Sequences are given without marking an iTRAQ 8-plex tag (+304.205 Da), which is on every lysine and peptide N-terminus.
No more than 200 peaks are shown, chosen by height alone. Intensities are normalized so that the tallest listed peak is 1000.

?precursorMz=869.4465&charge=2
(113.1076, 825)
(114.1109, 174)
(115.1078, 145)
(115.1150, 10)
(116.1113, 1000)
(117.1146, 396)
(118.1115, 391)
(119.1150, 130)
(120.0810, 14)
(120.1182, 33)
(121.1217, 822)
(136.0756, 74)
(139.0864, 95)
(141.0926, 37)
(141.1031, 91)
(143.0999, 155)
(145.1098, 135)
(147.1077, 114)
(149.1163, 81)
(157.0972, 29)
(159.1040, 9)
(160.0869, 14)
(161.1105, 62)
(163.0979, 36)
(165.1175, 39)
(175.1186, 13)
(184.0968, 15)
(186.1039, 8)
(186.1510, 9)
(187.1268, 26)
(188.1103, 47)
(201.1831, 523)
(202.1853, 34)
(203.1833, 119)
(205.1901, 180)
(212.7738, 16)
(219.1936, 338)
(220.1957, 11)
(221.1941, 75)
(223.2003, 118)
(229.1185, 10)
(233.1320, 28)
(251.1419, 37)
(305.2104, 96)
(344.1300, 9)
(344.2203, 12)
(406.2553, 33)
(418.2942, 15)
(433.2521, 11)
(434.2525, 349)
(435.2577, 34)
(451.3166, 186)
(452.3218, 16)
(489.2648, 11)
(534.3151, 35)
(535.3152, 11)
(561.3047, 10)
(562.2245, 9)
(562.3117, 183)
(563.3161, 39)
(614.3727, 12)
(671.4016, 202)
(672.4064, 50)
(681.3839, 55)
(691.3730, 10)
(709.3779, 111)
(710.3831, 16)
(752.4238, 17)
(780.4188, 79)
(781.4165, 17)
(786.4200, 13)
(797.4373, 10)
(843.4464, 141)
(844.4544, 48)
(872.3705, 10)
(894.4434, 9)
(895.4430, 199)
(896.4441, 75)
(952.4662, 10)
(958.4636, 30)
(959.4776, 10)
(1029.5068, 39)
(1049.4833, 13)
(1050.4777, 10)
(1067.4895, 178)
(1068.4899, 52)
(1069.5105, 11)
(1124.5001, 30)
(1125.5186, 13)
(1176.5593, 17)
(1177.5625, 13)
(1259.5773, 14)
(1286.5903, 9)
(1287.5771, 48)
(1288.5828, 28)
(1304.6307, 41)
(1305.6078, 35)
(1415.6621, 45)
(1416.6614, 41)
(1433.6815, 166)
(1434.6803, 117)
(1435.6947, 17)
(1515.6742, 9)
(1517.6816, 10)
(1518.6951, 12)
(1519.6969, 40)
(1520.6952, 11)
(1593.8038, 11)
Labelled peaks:
| m/z | ion |
|---|---|
| 451.3166 | y1 |
| 614.3727 | y2 |
| 671.4016 | y3 |
| 786.4200 | y4 |
| 843.4464 | y5 |
| 958.4636 | y6 |
| 1029.5068 | y7 |
| 1176.5593 | y8 |
| 1304.6307 | y9 |
| 434.2525 | b1 |
| 562.3117 | b2 |
| 709.3779 | b3 |
| 780.4188 | b4 |
| 895.4430 | b5 |
| 952.4662 | b6 |
| 1067.4895 | b7 |
| 1124.5001 | b8 |
| 1287.5771 | b9 |
| 691.3730 | b3-18 |
| 1049.4833 | b7-18 |
| 406.2553 | a1 |
| 534.3151 | a2 |
| 681.3839 | a3 |
| 752.4238 | a4 |
| 1259.5773 | a9 |
| 136.0756 | immonium Y |
| 305.2104 | tag ion |
| 113.1076 | reporter |
| 114.1109 | reporter |
| 115.1078 | reporter |
| 115.1150 | reporter |
| 116.1113 | reporter |
| 117.1146 | reporter |
| 118.1115 | reporter |
| 119.1150 | reporter |
| 120.1182 | reporter |
| 121.1217 | reporter |
| 435.2577 | b1 M+1 |
| 452.3218 | y1 M+1 |
| 535.3152 | a2 M+1 |
| 563.3161 | b2 M+1 |
| 672.4064 | y3 M+1 |
| 710.3831 | b3 M+1 |
| 781.4165 | b4 M+1 |
| 844.4544 | y5 M+1 |
| 896.4441 | b5 M+1 |
| 1050.4777 | b7-18 M+1 |
| 1068.4899 | b7 M+1 |
| 1177.5625 | y8 M+1 |
| 1288.5828 | b9 M+1 |
Proposed sequence: EQFADGDGYK
P(correct): 99%
Could also be: nothing close
Monoisotopic mass: 1736.8831 Da | Explained intensity: 67% | Bond coverage: 9 of 9 | Precursor neutral mass: 1736.878 Da

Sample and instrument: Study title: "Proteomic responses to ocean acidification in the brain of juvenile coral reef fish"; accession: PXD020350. This one is from Acanthochromis polyacanthus. Experimental condition: material: whole brain; time: juvenile, 5 weeks old; extract: protein, tryptic peptides, SCX fractionated; mixed channels: control and elevated CO2 (short-term, long-term, inter-generational) for sensitive and tolerant parental phenotypes. The protease here was trypsin. Spectra were acquired on Q Exactive HF.